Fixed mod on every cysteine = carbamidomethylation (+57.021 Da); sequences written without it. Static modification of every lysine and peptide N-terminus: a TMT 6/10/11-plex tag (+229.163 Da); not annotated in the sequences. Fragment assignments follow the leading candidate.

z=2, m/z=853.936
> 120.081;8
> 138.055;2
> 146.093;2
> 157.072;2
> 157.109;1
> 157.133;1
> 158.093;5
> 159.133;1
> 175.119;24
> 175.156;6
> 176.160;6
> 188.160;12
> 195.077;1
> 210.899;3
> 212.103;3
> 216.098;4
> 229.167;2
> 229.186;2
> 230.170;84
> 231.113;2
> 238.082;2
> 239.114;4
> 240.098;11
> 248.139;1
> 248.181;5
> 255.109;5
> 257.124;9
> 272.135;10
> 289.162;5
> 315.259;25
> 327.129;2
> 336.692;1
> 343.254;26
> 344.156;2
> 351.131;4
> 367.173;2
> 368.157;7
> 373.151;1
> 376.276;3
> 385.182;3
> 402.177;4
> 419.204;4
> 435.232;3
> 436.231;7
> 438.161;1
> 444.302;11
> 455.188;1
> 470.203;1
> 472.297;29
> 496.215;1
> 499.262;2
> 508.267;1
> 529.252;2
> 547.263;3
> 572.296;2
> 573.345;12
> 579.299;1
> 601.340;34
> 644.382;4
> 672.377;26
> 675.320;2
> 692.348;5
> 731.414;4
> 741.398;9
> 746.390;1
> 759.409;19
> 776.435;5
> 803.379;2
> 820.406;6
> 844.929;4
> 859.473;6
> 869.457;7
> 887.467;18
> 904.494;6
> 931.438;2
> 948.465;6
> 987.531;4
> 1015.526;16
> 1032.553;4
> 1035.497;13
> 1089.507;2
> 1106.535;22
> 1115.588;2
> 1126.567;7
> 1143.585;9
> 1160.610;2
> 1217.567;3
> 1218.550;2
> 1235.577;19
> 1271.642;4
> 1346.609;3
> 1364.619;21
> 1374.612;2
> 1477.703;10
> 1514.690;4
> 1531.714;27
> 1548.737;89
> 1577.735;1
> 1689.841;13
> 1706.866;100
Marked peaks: 1706.866 parent+ | 230.170 whole tag | 601.340 b3+ | 472.297 b2+ | 672.377 b4+ | 343.254 b1+ | 315.259 a1+ | 175.119 y1+ | 1106.535 y9+ | 1364.619 y11+ | 759.409 b5+ | 1235.577 y10+ | 887.467 b6+ | 1015.526 b7+ | 1035.497 y8+ | 573.345 a3+ | 444.302 a2+ | 272.135 y2-NH3+ | 1143.585 b8+ | 741.398 b5-H2O+ | 257.124 int. QQ | 120.081 F immonium | 869.457 b6-H2O+ | 436.231 y3+ | 1126.567 b8-NH3+ | 820.406 y6+ | 859.473 a6+ | 948.465 y7+ | 158.093 y1-NH3+ | 692.348 y5+ | 289.162 y2+ | 419.204 y3-NH3+ | 216.098 int. SQ | 1271.642 b9+ | 731.414 a5+ | 987.531 a7+ | 644.382 a4+ | 844.929 parent-H2O++ | 385.182 int. QQQ | 547.263 y4-NH3+ | 1346.609 y11-H2O+ | 1217.567 y10-H2O+ | 344.156 int. SQQ | 803.379 y6-NH3+ | 675.320 y5-NH3+ | 931.438 y7-NH3+ | 1218.550 y10-NH3+ | 1115.588 a8+ | 1089.507 y9-NH3+ | 157.109 y1-H2O+
Candidate sequences:
1. LEEASQQQQFNR [99%]
Modifications: only the fixed ones; Matched intensity: 70%; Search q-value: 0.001; Observed mass: 1705.857 Da

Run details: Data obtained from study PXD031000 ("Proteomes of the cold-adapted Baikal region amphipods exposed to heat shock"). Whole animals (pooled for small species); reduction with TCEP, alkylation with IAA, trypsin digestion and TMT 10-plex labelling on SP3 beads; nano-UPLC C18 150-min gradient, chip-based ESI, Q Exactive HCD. Sample conditions: organism: Eulimnogammarus verrucosus; material: whole body; mixed conditions: heat shock (24.6 °C, 24 h), control 6 °C before and after exposition, pooled reference. The proteins had been digested by trypsin. Which instrument? Q Exactive. The peak lists were processed by MaxQuant, which moves fragments of known charge to their 1+ m/z.